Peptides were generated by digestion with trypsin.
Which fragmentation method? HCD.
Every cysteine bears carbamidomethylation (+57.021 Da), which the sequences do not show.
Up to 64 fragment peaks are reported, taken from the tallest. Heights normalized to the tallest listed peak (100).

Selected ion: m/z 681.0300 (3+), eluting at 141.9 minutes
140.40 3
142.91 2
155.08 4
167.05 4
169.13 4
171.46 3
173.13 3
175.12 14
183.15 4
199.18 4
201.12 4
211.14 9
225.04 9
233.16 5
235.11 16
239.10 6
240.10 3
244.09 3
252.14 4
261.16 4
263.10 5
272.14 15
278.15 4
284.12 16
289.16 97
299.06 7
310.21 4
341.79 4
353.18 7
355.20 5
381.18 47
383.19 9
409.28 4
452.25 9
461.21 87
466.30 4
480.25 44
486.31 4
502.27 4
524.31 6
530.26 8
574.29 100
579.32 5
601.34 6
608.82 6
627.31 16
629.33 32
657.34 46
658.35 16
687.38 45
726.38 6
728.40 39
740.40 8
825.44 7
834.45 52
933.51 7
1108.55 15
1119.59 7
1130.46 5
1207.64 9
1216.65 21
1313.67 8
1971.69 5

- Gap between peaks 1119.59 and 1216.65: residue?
  The two peaks differ by 97.06; this matches proline (P), residue mass 97.05.

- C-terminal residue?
  Arginine, symbol R.

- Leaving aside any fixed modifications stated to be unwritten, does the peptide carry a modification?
  No, none to report.

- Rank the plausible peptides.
  DFGPLVVPPGEVFLLGDNR (secure, 99%)

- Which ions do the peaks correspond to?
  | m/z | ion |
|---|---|
| 574.29 | y5 |
| 289.16 | y2 |
| 461.21 | y4 |
| 834.45 | y7 |
| 381.18 | int(PPGE) |
| 657.34 | y12^2+ |
| 687.38 | y6 |
| 480.25 | int(PPGEV) |
| 728.40 | b7 |
| 629.33 | b6 |
| 1216.65 | y11 |
| 627.31 | int(PPGEVF) |
| 284.12 | int(PGE) |
| 235.11 | a2 |
| 272.14 | y2-17 |
| 1108.55 | b11 |
| 175.12 | y1 |
| 211.14 | int(PL) |
| 383.19 | int(PGEV) |
| 1207.64 | b12 |
| 1313.67 | y12 |
| 530.26 | b5 |
| 1119.59 | y10 |
| 933.51 | y8 |
| 825.44 | b8 |
| 608.82 | y11^2+ |
| 601.34 | a6 |
| 233.16 | int(FL-28) |
| 263.10 | b2 |
| 155.08 | int(GP) |
| 310.21 | int(PLV) |
| 252.14 | int(PPG) |
| 261.16 | int(FL) |
| 502.27 | a5 |
| 183.15 | int(PL-28) |
| 409.28 | int(PLVV) |

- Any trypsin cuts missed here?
  There are none.

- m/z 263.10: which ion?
  Ion: b2. m/z: 263.10. Corresponds to the first 2 residues (DF), charge 1+.

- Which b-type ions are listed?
  b2, b5, b6, b7, b8, b11 and b12.